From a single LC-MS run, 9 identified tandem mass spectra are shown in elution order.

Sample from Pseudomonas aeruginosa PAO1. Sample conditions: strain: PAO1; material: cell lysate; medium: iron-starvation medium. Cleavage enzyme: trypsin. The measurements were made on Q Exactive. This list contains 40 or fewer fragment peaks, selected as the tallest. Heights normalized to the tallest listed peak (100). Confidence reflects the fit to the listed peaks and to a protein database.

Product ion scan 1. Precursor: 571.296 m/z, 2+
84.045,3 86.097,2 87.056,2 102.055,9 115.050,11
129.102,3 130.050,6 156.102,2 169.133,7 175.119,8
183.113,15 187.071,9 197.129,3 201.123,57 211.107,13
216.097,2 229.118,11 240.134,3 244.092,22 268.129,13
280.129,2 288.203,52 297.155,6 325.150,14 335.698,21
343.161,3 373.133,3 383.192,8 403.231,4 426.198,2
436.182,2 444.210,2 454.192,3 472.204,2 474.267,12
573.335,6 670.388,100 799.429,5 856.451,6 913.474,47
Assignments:
ion	m/z
y1	175.119
y2	288.203
y3	403.231
y4	474.267
y5	573.335
y6	670.388
y6(2+)	335.698
y7	799.429
y8	856.451
y9	913.474
b2	229.118
b4	343.161
b5	472.204
b2-H2O	211.107
b3-H2O	268.129
b4-H2O	325.150
b5-H2O	454.192
a1	102.055
a2	201.123
a5	444.210
internal-GG-CO	87.056
internal-GG	115.050
internal-PV-CO	169.133
internal-GE	187.071
internal-PV	197.129
internal-GGE	244.092
internal-GEPV	383.192
E-H2O immonium	84.045
L/I immonium	86.097
Sequence: EVGGEPVADIR
Posterior probability: 99%
Could also be: none
Calculated mass: 1140.5775 Da | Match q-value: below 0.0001 | Order taken from the database: E1-V2

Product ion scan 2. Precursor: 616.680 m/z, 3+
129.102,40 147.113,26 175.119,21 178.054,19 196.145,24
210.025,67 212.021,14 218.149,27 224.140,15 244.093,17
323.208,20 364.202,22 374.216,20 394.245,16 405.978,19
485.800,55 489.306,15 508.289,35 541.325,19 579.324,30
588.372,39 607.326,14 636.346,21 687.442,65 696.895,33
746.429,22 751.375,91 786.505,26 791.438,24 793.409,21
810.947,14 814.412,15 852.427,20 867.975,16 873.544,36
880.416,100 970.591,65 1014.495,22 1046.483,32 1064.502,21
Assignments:
ion	m/z
y1	175.119
y6	791.438
y12(2+)	696.895
y13(2+)	746.429
y14(2+)	810.947
y15(2+)	867.975
Sequence: INEVTATTVKPIKYDR
Posterior probability: 90%
Could also be: none
Calculated mass: 1847.0153 Da | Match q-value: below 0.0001 | Protein match: Glucans biosynthesis protein G (opgG, Q9HUA5) | Order taken from the database: T5-K10, P11-D15

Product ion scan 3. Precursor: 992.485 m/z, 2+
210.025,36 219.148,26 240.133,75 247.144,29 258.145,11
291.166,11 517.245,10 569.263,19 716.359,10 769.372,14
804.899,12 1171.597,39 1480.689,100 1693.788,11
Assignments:
ion	m/z
y3	291.166
y7	769.372
y14	1480.689
y15(2+)	804.899
b2	247.144
b6	716.359
a2	219.148
internal-EK-H2O	240.133
internal-EK	258.145
Sequence: FVEKPDQATAQSYLDSGK
Posterior probability: 90%
Could also be: none
Calculated mass: 1982.9585 Da | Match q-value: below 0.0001 | Protein match: Alginate biosynthesis protein AlgA (pslB, Q9I1N7) | Order taken from the database: F1-V2, P5-D6, Q7-Q11, S12-D15, S16-K18

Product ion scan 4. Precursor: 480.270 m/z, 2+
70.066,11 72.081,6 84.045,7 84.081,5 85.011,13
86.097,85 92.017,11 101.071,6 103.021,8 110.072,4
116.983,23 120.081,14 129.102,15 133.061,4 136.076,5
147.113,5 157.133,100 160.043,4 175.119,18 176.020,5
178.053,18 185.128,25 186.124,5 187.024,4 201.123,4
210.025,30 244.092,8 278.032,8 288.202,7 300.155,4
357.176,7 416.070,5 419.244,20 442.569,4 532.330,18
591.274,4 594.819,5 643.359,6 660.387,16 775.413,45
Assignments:
ion	m/z
y1	175.119
y2	288.202
y3	419.244
y4	532.330
y5	660.387
y6	775.413
b2	185.128
b3	300.155
y5-NH3	643.359
a2	157.133
internal-DQ	244.092
internal-IDQ	357.176
Q-NH3 immonium	84.045
L/I immonium	86.097
Q immonium	101.071
Sequence: AIDQLMLR
Posterior probability: 99%
Could also be: none
Calculated mass: 958.5270 Da | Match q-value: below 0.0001 | Protein match: Pyoverdine export ATP-binding/permease protein PvdT (pvdT, Q9I190) | Order taken from the database: A1-I2

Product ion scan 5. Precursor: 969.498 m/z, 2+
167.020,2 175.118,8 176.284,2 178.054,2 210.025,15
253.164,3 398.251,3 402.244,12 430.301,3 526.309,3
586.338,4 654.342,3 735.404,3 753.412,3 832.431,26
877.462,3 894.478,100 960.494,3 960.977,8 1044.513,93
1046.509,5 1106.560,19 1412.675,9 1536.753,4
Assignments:
ion	m/z
y1	175.118
y4	402.244
y8	832.431
y10	1044.513
y14	1412.675
b3	398.251
b4	526.309
b8	894.478
b10	1106.560
b14	1536.753
b2-NH3	253.164
b8-NH3	877.462
precursor-H2O(2+)	960.494
precursor-NH3(2+)	960.977
Sequence: LRQQPGVDPDAVMEGVAR
Posterior probability: 90%
Could also be: none
Calculated mass: 1936.9789 Da | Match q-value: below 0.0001 | Protein match: Tol-Pal system protein TolQ (tolQ, P50598) | Order taken from the database: L1-Q3, P5-D8, P9-D10, A11-E14, G15-A17

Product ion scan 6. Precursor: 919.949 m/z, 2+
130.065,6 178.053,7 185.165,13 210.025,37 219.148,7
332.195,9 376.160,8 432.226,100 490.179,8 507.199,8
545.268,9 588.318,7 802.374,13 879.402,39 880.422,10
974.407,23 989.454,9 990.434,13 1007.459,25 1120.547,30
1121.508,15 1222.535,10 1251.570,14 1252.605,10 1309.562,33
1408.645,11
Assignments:
ion	m/z
y5	545.268
y8	802.374
y10	974.407
y11	1121.508
y12	1222.535
y13	1309.562
y14	1408.645
b3	332.195
Sequence: ALFVVSTFGDGEAPDSAR
Posterior probability: 90%
Could also be: none
Calculated mass: 1837.8846 Da | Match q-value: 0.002 | Protein match: Probable oxidoreductase (PA4513, Q9HVQ8) | Order taken from the database: A1-F3, G9-D10, G11-A13, P14-R18
Probably co-isolated: VINNFMIQGGGFEPGMK (2+, m/z 919.95): y4 432.226, b5 588.318, y9 879.402, y10 1007.459, y11 1120.547

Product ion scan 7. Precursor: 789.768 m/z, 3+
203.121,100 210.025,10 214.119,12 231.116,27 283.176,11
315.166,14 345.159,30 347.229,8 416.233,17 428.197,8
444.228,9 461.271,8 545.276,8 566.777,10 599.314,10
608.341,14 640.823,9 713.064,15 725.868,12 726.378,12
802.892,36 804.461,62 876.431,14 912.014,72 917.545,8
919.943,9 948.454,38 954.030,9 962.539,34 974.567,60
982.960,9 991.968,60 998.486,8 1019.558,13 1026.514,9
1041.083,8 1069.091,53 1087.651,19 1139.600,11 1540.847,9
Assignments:
ion	m/z
y3	347.229
y4	461.271
y5	608.341
y7	804.461
y8	917.545
y9	974.567
y10	1087.651
y15	1540.847
y18(2+)	912.014
y19(2+)	962.539
y22(2+)	1069.091
y22(3+)	713.064
b2	231.116
b4	345.159
b5	444.228
b6	545.276
b14(2+)	640.823
a2	203.121
a5	416.233
internal-VGG	214.119
internal-PGK	283.176
internal-NTV	315.166
Sequence: MVGGVTPGKGGTTHLGLPVFNTVK
Posterior probability: 99%
Could also be: none
Calculated mass: 2366.2780 Da | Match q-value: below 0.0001 | Protein match: Succinate--CoA ligase [ADP-forming] subunit alpha (sucD, Q51567) | Order taken from the database: M1-V2, P7-K9, G10-H14, P18-V19, T22-K24

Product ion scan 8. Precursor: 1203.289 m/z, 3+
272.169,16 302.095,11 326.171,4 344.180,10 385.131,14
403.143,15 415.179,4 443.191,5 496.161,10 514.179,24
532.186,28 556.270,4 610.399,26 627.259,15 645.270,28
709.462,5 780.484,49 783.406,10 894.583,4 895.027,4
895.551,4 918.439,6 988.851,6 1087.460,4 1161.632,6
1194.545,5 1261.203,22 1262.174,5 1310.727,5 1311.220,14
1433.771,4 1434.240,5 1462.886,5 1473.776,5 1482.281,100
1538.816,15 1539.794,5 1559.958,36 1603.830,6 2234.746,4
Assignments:
ion	m/z
y2	272.169
y5	610.399
y6	709.462
y8	894.583
y14	1462.886
y15	1559.958
y15(2+)	780.484
y17(2+)	895.027
y25(2+)	1261.203
y26(2+)	1310.727
y28(2+)	1433.771
y29(2+)	1482.281
y30(2+)	1538.816
b3	302.095
b4	403.143
b5	532.186
b6	645.270
b10	1087.460
y29-NH3(2+)	1473.776
b4-H2O	385.131
b5-H2O	514.179
b6-H2O	627.259
internal-LPD	326.171
internal-TEL	344.180
internal-PDMV	443.191
y26(2+) isotope	1311.220
Sequence: DGETELPDMVISGESTSATQPPGVTTLGKVPLKPR
Posterior probability: 90%
Could also be: none
Calculated mass: 3606.8451 Da | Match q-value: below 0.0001 | Protein match: Fe(3+)-pyochelin receptor (fptA, P42512) | Order taken from the database: D1-E3, D8-M9, I11-A18, T19-Q20, P22-L27, G28-K29, P31-K33, P34-R35

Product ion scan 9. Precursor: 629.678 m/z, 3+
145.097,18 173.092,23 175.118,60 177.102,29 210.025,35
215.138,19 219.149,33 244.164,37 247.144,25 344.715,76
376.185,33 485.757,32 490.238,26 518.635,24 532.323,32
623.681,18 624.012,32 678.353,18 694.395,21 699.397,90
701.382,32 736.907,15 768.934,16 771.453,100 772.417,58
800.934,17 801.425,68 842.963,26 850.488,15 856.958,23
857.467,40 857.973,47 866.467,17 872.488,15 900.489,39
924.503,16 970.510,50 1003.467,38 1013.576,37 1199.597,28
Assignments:
ion	m/z
y1	175.118
y4	532.323
y5(2+)	344.715
y12(2+)	699.397
y13(3+)	518.635
b4	490.238
b7	801.425
b8	900.489
b11	1199.597
b12(2+)	678.353
b15(2+)	856.958
y8-NH3	970.510
y8-NH3(2+)	485.757
y13-NH3(2+)	768.934
a2	177.102
internal-TL	215.138
b15(2+) isotope	857.467
b15(2+) 2nd isotope	857.973
Sequence: GFERPTLVPSDRPFLR
Posterior probability: 90%
Could also be: none
Calculated mass: 1886.0163 Da | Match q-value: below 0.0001 | Protein match: PvdL (pvdL, Q9I157) | Order taken from the database: G1-E3, P5-L7, P9-D11, P13-L15